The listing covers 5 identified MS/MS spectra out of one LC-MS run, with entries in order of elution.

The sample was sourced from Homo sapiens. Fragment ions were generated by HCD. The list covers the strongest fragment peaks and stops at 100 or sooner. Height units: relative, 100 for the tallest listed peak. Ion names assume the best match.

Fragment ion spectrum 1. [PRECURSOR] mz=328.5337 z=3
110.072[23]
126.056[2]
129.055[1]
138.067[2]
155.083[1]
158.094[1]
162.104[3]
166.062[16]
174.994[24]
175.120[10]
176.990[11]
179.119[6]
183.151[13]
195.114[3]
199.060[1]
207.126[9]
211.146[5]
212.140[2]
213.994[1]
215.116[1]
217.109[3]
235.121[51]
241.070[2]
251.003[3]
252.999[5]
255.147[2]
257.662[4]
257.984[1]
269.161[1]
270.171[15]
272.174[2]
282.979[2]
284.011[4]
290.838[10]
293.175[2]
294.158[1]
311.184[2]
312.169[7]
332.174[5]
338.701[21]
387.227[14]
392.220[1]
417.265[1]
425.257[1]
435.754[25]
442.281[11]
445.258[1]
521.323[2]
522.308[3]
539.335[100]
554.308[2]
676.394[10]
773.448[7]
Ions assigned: 175.120 (y1 +R), 272.174 (y2 +P), 442.281 (y4 +LG), 539.335 (y5 +P), 270.171 (y5^2+), 676.394 (y6 +H), 338.701 (y6^2+), 773.448 (y7 +P), 387.227 (y7^2+), 435.754 (y8^2+ +P), 290.838 (y8^3+), 211.146 (b2 +LP), 445.258 (b4 +PH), 158.094 (y1-NH3), 255.147 (y2-NH3), 311.184 (y3-H2O), 312.169 (y3-NH3), 425.257 (y4-NH3), 522.308 (y5-NH3), 183.151 (a2), 417.265 (a4), 155.083 (internal GP), 195.114 (internal PP), 207.126 (internal PH-CO), 235.121 (internal PH), 332.174 (internal PPH), 110.072 (imm(H))
Plausible peptides:
1. LPPHPLGPR (confident)
Matched intensity: 77% | Bond coverage: 7 of 8

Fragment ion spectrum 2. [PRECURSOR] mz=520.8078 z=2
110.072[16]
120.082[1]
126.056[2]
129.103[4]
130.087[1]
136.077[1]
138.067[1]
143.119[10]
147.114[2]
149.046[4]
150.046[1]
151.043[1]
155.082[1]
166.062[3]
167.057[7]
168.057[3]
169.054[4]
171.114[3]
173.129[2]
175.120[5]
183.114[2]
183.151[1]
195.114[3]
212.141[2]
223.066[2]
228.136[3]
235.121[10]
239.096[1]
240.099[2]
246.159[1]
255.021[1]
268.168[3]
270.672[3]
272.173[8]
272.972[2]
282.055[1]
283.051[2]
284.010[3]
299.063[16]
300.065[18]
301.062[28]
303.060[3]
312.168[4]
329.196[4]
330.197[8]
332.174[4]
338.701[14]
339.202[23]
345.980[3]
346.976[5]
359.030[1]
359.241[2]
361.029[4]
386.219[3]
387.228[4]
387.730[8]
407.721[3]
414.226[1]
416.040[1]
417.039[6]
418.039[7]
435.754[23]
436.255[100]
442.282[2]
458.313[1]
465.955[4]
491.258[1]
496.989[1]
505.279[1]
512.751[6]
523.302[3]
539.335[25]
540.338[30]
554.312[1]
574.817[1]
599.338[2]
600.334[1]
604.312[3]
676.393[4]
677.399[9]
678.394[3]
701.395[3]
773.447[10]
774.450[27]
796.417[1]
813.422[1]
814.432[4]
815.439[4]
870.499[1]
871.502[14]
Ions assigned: 175.120 (y1 +R), 272.173 (y2 +P), 329.196 (y3 +G), 442.282 (y4 +L), 539.335 (y5 +P), 676.393 (y6 +H), 338.701 (y6^2+), 773.447 (y7 +P), 387.228 (y7^2+), 870.499 (y8 +P), 435.754 (y8^2+), 171.114 (b2 +GL), 268.168 (b3 +P), 599.338 (b6 +PHP), 312.168 (y3-NH3), 143.119 (a2), 332.174 (internal PPH), 110.072 (imm(H))
Plausible peptides:
1. GLPPHPLGPR (confident)
Matched intensity: 25% | Bond coverage: 8 of 9

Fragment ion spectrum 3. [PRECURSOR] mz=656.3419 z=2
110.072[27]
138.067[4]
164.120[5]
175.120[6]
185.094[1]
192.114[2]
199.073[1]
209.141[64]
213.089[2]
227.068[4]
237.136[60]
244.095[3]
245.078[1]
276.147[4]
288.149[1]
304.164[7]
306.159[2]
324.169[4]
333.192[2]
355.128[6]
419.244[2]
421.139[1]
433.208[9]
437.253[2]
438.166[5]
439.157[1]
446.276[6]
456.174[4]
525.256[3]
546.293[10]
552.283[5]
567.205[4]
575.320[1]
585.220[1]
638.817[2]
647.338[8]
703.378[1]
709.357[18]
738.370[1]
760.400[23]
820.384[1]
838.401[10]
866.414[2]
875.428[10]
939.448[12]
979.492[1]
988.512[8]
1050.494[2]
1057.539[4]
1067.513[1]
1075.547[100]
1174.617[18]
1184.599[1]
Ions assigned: 175.120 (y1 +R), 333.192 (y3 +GT), 446.276 (y4 +L), 575.320 (y5 +E), 703.378 (y6 +Q), 760.400 (y7 +G), 875.428 (y8 +D), 988.512 (y9 +L), 1075.547 (y10 +S), 1174.617 (y11 +V), 237.136 (b2 +HV), 324.169 (b3 +S), 437.253 (b4 +L), 552.283 (b5 +D), 866.414 (b8 +GQE), 979.492 (b9 +L), 1057.539 (y10-H2O), 306.159 (b3-H2O), 419.244 (b4-H2O), 209.141 (a2), 647.338 (p-H2O^2+), 110.072 (imm(H))
Plausible peptides:
1. HVSLDGQELGTR (confident)
Matched intensity: 74% | Bond coverage: 10 of 11

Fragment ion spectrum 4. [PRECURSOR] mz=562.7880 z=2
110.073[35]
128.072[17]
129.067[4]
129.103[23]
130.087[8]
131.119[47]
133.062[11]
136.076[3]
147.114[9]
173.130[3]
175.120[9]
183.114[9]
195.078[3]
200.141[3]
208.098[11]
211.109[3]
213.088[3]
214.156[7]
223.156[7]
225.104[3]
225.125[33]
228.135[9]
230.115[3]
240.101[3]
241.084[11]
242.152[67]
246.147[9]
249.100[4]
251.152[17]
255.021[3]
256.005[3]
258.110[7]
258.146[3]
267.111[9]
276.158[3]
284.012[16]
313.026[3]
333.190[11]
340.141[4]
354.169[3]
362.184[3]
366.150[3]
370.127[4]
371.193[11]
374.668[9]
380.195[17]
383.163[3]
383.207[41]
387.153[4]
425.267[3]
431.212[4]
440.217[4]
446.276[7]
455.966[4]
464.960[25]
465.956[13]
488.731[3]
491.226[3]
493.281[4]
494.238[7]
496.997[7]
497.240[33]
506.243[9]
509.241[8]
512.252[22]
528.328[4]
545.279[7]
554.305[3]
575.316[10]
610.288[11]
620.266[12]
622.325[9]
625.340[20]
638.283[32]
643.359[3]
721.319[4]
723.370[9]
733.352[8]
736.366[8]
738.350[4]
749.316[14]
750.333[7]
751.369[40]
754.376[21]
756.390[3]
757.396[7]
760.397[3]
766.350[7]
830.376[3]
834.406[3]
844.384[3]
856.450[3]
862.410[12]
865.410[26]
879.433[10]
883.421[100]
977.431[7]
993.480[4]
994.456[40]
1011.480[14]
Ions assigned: 133.062 (y1 +N), 246.147 (y2 +L), 383.207 (y3 +H), 512.252 (y4 +E), 625.340 (y5 +L), 754.376 (y6 +E), 883.421 (y7 +E), 1011.480 (y8 +Q), 506.243 (y8^2+), 242.152 (b2 +IQ), 371.193 (b3 +E), 879.433 (b7), 440.217 (b7^2+), 228.135 (y2-H2O), 494.238 (y4-H2O), 736.366 (y6-H2O), 865.410 (y7-H2O), 993.480 (y8-H2O), 994.456 (y8-NH3), 497.240 (y8-H2O^2+), 225.125 (b2-NH3), 354.169 (b3-NH3), 431.212 (b7-H2O^2+), 214.156 (a2), 223.156 (internal HL-CO), 230.115 (internal QE-CO), 240.101 (internal QE-H2O), 249.100 (internal EH-H2O), 251.152 (internal HL), 258.110 (internal QE), 267.111 (internal EH), 362.184 (internal LEH-H2O), 380.195 (internal LEH), 387.153 (internal QEE), 493.281 (internal LEHL), 509.241 (internal ELEH), 110.073 (imm(H))
Plausible peptides:
1. IQEELEHLN (confident)
Matched intensity: 55% | Bond coverage: 8 of 8

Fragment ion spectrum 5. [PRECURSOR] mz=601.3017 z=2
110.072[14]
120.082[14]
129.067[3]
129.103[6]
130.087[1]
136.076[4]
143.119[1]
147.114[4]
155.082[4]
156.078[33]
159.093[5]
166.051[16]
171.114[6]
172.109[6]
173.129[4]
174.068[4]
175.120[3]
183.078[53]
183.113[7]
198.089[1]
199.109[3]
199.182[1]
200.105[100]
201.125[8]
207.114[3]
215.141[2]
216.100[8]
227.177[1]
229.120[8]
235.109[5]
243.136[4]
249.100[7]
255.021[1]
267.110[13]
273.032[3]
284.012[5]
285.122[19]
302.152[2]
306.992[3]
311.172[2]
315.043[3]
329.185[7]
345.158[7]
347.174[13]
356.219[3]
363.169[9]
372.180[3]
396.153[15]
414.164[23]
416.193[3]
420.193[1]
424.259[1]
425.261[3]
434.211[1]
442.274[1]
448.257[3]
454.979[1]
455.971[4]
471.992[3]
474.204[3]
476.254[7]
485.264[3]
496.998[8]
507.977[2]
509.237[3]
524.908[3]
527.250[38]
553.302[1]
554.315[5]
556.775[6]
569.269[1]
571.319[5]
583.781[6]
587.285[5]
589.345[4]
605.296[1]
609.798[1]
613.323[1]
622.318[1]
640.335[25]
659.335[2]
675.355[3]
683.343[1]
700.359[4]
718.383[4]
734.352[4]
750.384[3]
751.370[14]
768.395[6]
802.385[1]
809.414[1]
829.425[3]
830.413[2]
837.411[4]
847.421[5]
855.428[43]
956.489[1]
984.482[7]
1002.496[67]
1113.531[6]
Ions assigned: 156.078 (y1 +H), 285.122 (y2 +E), 414.164 (y3 +E), 527.250 (y4 +L), 640.335 (y5 +I), 768.395 (y6 +Q), 855.428 (y7 +S), 1002.496 (y8 +F), 200.105 (b2 +AQ), 347.174 (b3 +F), 434.211 (b4 +S), 675.355 (b6 +QI), 267.110 (y2-H2O), 396.153 (y3-H2O), 509.237 (y4-H2O), 622.318 (y5-H2O), 750.384 (y6-H2O), 751.370 (y6-NH3), 837.411 (y7-H2O), 984.482 (y8-H2O), 1113.531 (y9-NH3), 556.775 (y9-H2O^2+), 183.078 (b2-NH3), 416.193 (b4-H2O), 172.109 (a2), 198.089 (internal SQ-H2O), 199.182 (internal IL-CO), 207.114 (internal FS-CO), 215.141 (internal LE-CO), 216.100 (internal SQ), 227.177 (internal IL), 235.109 (internal FS), 243.136 (internal LE), 311.172 (internal SQI-H2O), 329.185 (internal SQI), 345.158 (internal QFS-H2O), 356.219 (internal ILE), 363.169 (internal QFS), 372.180 (internal LEE), 476.254 (internal FSQI), 485.264 (internal ILEE), 110.072 (imm(H)), 120.082 (imm(F))
Plausible peptides:
1. AQFSQILEEH (confident)
Matched intensity: 75% | Bond coverage: 8 of 9